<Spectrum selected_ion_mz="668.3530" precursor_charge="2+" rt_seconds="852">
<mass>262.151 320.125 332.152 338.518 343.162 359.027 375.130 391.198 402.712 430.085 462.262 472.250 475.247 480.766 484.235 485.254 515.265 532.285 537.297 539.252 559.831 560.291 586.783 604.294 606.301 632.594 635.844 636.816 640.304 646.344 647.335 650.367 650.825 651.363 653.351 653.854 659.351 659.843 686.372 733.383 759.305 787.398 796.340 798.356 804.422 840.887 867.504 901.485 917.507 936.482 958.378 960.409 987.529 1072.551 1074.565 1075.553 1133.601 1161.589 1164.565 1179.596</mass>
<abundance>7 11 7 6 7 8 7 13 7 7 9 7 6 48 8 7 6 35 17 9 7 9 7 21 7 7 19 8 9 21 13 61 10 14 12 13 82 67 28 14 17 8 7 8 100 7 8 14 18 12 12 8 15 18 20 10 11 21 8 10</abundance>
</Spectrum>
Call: VFERPTGSLSSR, 99%
Modifications: none
Bonds covered: 7 of 11
Protein match: GYF domain-containing protein (MXAN_2752, Q1D8Q4)
Residues: 474-485
Taxon: Myxococcus xanthus
Neutral mass: 1334.691 Da
Stretches of unproven order: V1-E3, P5-G7
Fragment assignments:
  262.151 y2
  332.152 y3-NH3
  343.162 internal PTGS
  402.712 y8^2
  462.262 y4
  472.250 y9-NH3^2
  480.766 y9^2
  485.254 b9-H2O^2
  515.265 b4-NH3
  532.285 b4
  659.351 p-H2O^2
  659.843 p-NH3^2
  787.398 b7
  804.422 y8
  987.529 b9
  1072.551 y10-NH3
  1074.565 b10
  1133.601 a11
  1161.589 b11

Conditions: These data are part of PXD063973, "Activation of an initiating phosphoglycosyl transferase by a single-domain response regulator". Material from Myxococcus xanthus DK 1622 was analysed. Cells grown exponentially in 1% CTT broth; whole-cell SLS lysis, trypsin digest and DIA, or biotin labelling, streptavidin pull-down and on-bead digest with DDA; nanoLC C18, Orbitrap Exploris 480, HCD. Experimental condition: strain: DK1622 background; material: cells. The sample was digested using trypsin. The instrument in this experiment was Orbitrap Exploris 480; ions were fragmented by HCD.